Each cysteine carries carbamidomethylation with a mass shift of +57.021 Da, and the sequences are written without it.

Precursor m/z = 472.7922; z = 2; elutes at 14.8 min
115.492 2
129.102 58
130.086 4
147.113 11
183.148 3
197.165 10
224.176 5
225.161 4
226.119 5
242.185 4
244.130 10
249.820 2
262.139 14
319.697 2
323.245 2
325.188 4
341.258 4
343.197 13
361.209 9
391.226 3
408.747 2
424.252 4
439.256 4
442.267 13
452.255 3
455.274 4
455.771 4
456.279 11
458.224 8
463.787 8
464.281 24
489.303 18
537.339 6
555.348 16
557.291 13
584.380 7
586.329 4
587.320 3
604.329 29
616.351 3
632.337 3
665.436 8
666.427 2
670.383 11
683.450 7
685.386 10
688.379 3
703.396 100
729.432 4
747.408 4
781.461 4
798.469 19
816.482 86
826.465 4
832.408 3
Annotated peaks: 147.113 [y1 +K], 262.139 [y2 +D], 361.209 [y3 +V], 489.303 [y4 +K], 604.329 [y5 +D], 703.396 [y6 +V], 816.482 [y7 +L], 408.747 [y7++], 242.185 [b2 +KL], 341.258 [b3 +V], 456.279 [b4 +D], 584.380 [b5 +K], 683.450 [b6 +V], 798.469 [b7 +D], 129.102 [y1-H2O], 130.086 [y1-NH3], 244.130 [y2-H2O], 343.197 [y3-H2O], 586.329 [y5-H2O], 685.386 [y6-H2O], 224.176 [b2-H2O], 225.161 [b2-NH3], 323.245 [b3-H2O], 439.256 [b4-NH3], 665.436 [b6-H2O], 666.427 [b6-NH3], 391.226 [b7-NH3++], 463.787 [precursor-H2O++], 464.281 [precursor-NH3++], 442.267 [internal VDKV], 458.224 [internal DKVD]
Candidate: KLVDKVDK, probability 99%
PTMs: none; Calculated mass: 943.5702 Da; Mass error: -0.4 ppm; Matched intensity: 81%; Bond coverage: 7 of 7; Observed mass: 943.570 Da

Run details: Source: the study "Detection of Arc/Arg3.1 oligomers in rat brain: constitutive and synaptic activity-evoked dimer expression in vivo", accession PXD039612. The sample analysed here came from Rattus norvegicus. Enzyme: trypsin. The fragmentation method was HCD, and the measurements were made on Orbitrap Exploris 480.